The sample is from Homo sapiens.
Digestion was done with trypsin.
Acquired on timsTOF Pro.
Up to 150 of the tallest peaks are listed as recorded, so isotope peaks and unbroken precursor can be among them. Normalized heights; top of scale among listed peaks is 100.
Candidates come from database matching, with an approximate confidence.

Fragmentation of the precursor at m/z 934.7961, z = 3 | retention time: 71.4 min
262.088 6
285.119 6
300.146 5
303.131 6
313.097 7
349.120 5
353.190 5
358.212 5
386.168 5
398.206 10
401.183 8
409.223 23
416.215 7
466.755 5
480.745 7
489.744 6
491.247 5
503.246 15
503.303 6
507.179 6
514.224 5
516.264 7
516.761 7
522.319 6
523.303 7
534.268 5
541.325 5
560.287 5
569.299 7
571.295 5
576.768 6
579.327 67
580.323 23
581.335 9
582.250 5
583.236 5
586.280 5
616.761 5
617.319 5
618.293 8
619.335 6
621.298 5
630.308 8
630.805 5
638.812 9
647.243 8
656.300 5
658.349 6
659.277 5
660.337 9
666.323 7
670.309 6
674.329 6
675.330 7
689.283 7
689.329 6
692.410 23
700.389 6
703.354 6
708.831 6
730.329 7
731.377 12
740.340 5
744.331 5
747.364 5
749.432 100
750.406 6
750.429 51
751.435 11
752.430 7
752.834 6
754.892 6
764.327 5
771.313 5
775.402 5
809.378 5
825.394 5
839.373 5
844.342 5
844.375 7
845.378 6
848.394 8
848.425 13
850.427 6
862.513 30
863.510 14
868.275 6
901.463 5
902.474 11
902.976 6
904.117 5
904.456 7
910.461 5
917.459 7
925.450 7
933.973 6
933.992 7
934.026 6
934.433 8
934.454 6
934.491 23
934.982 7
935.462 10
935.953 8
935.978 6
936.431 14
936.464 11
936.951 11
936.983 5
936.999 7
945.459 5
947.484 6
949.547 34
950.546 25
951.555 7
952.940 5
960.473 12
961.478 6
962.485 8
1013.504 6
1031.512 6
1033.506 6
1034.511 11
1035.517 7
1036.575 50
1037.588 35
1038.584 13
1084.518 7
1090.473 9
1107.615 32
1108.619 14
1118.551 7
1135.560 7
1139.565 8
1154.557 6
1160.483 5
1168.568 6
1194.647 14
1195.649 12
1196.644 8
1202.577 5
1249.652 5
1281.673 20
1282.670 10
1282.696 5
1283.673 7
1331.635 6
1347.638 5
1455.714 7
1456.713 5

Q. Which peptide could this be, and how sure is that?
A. {"SQSLSR[+0.9840]SNVASSAAC[+71.0371]SSASSLGLGLAYR": 0.90}

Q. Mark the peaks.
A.
262.09 → internal C[+71.0371]S
285.12 → b3-H2O
303.13 → b3
349.12 → internal C[+71.0371]SS
358.21 → internal LSR[+0.9840]
398.21 → b4-H2O
409.22 → y3
416.22 → b4
480.75 → b9++
503.25 → b5
516.26 → b10++
516.76 → b10++ isotope
579.33 → y5
638.81 → b13++
660.34 → b6
674.33 → b14++
692.41 → y6
730.33 → b7-NH3
747.36 → b7
749.43 → y7
750.43 → y7 isotope
751.44 → y7 2nd isotope
752.83 → b15-NH3++
754.89 → y15-H2O++
839.37 → b17-H2O++
844.38 → b8-NH3
845.38 → b8-NH3 isotope
848.39 → b17++
862.51 → y8
863.51 → y8 isotope
949.55 → y9
950.55 → y9 isotope
951.56 → y9 2nd isotope
960.47 → b9
961.48 → b9 isotope
962.49 → y20-H2O++
1013.50 → b10-H2O
1031.51 → b10
1036.58 → y10
1107.62 → y11
1108.62 → y11 isotope
1118.55 → b11
1194.65 → y12
1195.65 → y12 isotope
1196.64 → y12 2nd isotope
1281.67 → y13
1282.67 → y13 isotope
1283.67 → y13 2nd isotope
1347.64 → b14
1455.71 → y14
1456.71 → y14 isotope